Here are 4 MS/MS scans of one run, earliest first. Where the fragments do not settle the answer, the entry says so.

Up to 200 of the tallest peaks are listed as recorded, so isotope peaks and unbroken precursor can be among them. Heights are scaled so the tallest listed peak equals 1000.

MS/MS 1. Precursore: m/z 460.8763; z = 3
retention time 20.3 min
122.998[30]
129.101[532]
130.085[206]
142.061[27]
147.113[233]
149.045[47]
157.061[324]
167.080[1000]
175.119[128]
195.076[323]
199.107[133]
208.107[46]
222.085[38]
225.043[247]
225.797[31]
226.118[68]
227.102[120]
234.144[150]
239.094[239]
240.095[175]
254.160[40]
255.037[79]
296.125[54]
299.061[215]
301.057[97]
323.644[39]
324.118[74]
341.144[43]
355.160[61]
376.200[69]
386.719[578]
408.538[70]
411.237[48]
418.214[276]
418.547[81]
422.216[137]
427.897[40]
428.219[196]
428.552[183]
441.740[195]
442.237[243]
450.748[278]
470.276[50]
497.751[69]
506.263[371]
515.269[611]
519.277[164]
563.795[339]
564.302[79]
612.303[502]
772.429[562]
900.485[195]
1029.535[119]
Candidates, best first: {"SS[Phospho]PEQPRPSTSK": "about even, 55%", "S[Phospho]SPEQPRPSTSK": "about even, 45%"}
Protein match: Protein PML (PML, P29590) | Position in protein: 504-515 | Protein's organism: Homo sapiens | Neutral mass: 1379.607 Da
Interpreted peaks (best match): 147.11 -> y1 | 234.14 -> y2 | 519.28 -> y5 | 772.43 -> y7 | 386.72 -> y7(2+) | 900.49 -> y8 | 450.75 -> y8(2+) | 1029.54 -> y9 | 515.27 -> y9(2+) | 563.80 -> y10(2+) | 376.20 -> y10(3+) | 255.04 -> b2 | 129.10 -> y1-18 | 130.09 -> y1-17 | 441.74 -> y8-18(2+) | 442.24 -> y8-17(2+) | 506.26 -> y9-18(2+) | 157.06 -> b2-98 | 428.22 -> prec-98(3+) | 199.11 -> PE-28 internal | 226.12 -> QP internal | 227.10 -> PE internal | 254.16 -> PR internal | 355.16 -> PEQ internal | 428.55 -> prec-98(3+) iso1 | 564.30 -> y10(2+) iso1

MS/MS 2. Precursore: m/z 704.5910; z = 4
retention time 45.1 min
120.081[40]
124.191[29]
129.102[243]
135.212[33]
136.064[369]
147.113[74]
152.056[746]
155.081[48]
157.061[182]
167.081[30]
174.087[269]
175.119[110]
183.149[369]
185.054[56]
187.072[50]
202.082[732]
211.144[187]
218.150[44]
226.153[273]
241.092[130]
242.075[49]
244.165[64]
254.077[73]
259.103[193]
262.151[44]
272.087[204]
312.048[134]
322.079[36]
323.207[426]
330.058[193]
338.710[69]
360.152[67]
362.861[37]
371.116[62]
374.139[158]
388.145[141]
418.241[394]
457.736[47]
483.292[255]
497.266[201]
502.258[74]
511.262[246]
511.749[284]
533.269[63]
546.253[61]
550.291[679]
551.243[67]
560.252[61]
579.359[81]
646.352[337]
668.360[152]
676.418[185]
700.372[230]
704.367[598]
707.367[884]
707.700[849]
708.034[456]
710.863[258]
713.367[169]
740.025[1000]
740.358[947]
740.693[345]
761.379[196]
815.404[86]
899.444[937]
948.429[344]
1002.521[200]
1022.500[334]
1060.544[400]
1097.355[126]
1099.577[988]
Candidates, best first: {"NSGEPLPPKPGPGS[Phospho]PSHPGALDLDGVSR": "almost certain, 98%"}
PTMs: phosphorylation on S14 | Elemental formula: C118H188N35O43P | Calculated monoisotopic mass: 2814.3338 Da | Protein match: SH3 and PX domain-containing protein 2B (SH3PXD2B, A1X283) | Position in protein: 278-305 | Protein's organism: Homo sapiens | Neutral mass: 2814.335 Da
Interpreted peaks: 175.12 -> y1 | 262.15 -> y2 | 418.24 -> y4 | 533.27 -> y5 | 646.35 -> y6 | 761.38 -> y7 | 1002.52 -> y10 | 1099.58 -> y11 | 550.29 -> y11(2+) | 710.86 -> y14(2+) | 948.43 -> y19(2+) | 740.03 -> y22(3+) | 202.08 -> b2 | 259.10 -> b3 | 388.15 -> b4 | 899.44 -> y19-98(2+) | 1060.54 -> y22-98(2+) | 185.05 -> b2-17 | 241.09 -> b3-18 | 242.08 -> b3-17 | 371.12 -> b4-17 | 174.09 -> a2 | 360.15 -> a4 | 155.08 -> PG internal | 183.15 -> PL-28 internal | 187.07 -> GE internal | 211.14 -> PL internal | 226.15 -> PK internal | 322.08 -> PGS[Phospho] internal | 323.21 -> PPK internal | 740.36 -> y22(3+) iso1 | 740.69 -> y22(3+) iso2

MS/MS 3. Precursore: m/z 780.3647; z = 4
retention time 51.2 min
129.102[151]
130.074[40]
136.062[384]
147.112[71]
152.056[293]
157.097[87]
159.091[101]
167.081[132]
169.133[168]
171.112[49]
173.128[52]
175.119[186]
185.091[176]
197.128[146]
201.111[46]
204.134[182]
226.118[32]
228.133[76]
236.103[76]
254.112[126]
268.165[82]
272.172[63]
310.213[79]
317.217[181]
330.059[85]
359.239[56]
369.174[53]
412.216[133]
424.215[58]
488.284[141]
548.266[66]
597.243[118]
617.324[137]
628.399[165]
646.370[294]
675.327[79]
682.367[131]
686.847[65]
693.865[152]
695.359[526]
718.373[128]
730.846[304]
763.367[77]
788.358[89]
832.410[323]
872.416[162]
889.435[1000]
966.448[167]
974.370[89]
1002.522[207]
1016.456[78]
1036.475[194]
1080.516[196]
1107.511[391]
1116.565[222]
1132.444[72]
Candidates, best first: {"QEKPSS[Phospho]PSPMPSSTPSPSLNLGNTEEAIR": "less likely, 35%", "QEKPSSPS[Phospho]PMPSSTPSPSLNLGNTEEAIR": "less likely, 30%", "QEKPS[Phospho]SPSPMPSSTPSPSLNLGNTEEAIR": "less likely, 10%", "QEKPSSPSPMPSSTPS[Phospho]PSLNLGNTEEAIR": "less likely, 10%"}
Neutral mass: 3117.430 Da
Interpreted peaks (best match): 175.12 -> y1 | 359.24 -> y3 | 488.28 -> y4 | 617.32 -> y5 | 718.37 -> y6 | 832.41 -> y7 | 889.44 -> y8 | 1002.52 -> y9 | 1116.57 -> y10 | 872.42 -> y8-17 | 369.17 -> b3-17 | 185.09 -> b3-17(2+) | 1132.44 -> b10-17 | 412.22 -> PSLN internal

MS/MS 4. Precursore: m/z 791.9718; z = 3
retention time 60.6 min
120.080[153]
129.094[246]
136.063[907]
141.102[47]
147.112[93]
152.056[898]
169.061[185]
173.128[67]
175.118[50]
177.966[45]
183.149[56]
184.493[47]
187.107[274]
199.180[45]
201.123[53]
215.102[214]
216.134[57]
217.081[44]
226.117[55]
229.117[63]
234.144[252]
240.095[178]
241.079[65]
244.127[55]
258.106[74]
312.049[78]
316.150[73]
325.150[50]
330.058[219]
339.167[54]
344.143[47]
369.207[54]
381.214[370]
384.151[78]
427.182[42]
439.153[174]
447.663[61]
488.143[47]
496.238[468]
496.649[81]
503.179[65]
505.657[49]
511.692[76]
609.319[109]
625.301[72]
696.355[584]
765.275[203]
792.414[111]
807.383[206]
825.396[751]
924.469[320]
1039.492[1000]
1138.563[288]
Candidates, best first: {"GQES[Phospho]S[Phospho]SDQEQVDVESIDFSK": "about even, 40%", "GQES[Phospho]SS[Phospho]DQEQVDVESIDFSK": "less likely, 35%", "GQESS[Phospho]S[Phospho]DQEQVDVESIDFSK": "less likely, 20%"}
Protein match: Chromosome alignment-maintaining phosphoprotein 1 (CHAMP1, Q96JM3) | Position in protein: 648-667 | Protein's organism: Homo sapiens | Neutral mass: 2372.894 Da
Interpreted peaks (best match): 147.11 -> y1 | 234.14 -> y2 | 381.21 -> y3 | 496.24 -> y4 | 609.32 -> y5 | 696.36 -> y6 | 825.40 -> y7 | 924.47 -> y8 | 1039.49 -> y9 | 1138.56 -> y10 | 216.13 -> y2-18 | 807.38 -> y7-18 | 625.30 -> y11-17(2+) | 169.06 -> b2-17 | 384.15 -> b4-98 | 173.13 -> SI-28 internal | 187.11 -> VD-28 internal | 201.12 -> SI internal | 215.10 -> VD internal | 217.08 -> ES internal | 229.12 -> VE internal | 240.10 -> QE-18 internal | 258.11 -> QE internal | 316.15 -> VES internal | 344.14 -> DVE internal | 120.08 -> imm. F

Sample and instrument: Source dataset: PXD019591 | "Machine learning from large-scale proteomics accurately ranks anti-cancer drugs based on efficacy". This one is from Homo sapiens. Sample details: material: cancer cell line. Digestion protease: trypsin. Mass spectrometer used: Q Exactive Plus.